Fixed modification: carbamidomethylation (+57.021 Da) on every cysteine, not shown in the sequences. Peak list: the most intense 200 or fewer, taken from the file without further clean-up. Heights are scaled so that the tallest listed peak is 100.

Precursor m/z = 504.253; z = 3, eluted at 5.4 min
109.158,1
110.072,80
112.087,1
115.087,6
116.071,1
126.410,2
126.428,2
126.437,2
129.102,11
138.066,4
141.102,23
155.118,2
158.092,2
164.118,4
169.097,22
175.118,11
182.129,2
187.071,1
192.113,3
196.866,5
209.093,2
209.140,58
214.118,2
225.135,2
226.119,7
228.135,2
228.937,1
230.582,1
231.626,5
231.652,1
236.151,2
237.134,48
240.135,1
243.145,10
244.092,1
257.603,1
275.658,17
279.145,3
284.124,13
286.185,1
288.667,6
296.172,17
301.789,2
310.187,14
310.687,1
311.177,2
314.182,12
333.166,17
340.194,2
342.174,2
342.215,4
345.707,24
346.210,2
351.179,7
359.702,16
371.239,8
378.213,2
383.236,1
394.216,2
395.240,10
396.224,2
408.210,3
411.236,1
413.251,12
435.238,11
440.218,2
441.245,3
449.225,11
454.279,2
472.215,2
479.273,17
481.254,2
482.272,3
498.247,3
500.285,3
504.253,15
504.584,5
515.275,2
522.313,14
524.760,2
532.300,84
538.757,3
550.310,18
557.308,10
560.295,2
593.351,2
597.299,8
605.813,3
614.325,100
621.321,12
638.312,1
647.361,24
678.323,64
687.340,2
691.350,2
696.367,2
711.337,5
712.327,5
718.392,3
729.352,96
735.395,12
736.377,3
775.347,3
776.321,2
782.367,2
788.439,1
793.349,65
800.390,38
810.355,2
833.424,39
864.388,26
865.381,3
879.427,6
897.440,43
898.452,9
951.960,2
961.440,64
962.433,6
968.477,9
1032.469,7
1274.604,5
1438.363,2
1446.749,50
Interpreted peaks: 110.072 = immonium H, 112.087 = immonium R-NH3, 141.102 = int. AP-CO, 158.092 = y1-NH3, 169.097 = int. AP, 175.118 = y1, 187.071 = int. AN[+0.9840], 209.140 = a2, 214.118 = int. VN, 231.626 = b4-NH3(2+), 237.134 = b2, 240.135 = b4(2+), 243.145 = int. NK, 244.092 = int. AN[+0.9840]G, 275.658 = b5(2+), 284.124 = int. PAN[+0.9840], 314.182 = int. NKA, 333.166 = b3-H2O, 342.215 = int. VNK, 351.179 = b3, 359.702 = b7(2+), 371.239 = y3-CH4SO, 408.210 = b8-H2O(2+), 411.236 = int. NKAP, 413.251 = int. VNKA, 435.238 = y3, 472.215 = y9-H2O(2+), 479.273 = b4, 498.247 = precursor-H2O(3+), 500.285 = y4-CH4SO, 504.253 = precursor(3+), 504.584 = precursor(3+) M+1, 522.313 = a5, 532.300 = b5-H2O, 538.757 = b11(2+), 550.310 = b5, 614.325 = y6-CH4SO, 647.361 = b6, 678.323 = y6, 687.340 = y13(2+), 718.392 = b7, 729.352 = y7-CH4SO, 775.347 = y7-H2O, 776.321 = y7-NH3, 793.349 = y7, 800.390 = y8-CH4SO, 833.424 = b8, 864.388 = y8, 897.440 = y9-CH4SO, 961.440 = y9, 968.477 = y10-CH4SO, 1032.469 = y10, 1274.604 = y12
Interpretation: HVNKAPAN[+0.9840]GGELM[+15.9949]R (99%)
PTMs: deamidation on N8 and oxidation on M13 | Chemical formula: C62H103N21O21S | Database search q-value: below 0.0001 | Observed mass: 1509.737 Da | Order not fixed by the main ion series: G9-E11, L12-M13

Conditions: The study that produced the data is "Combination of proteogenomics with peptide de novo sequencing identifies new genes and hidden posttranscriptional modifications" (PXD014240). The origin of the sample is Sordaria macrospora. Digestion: trypsin.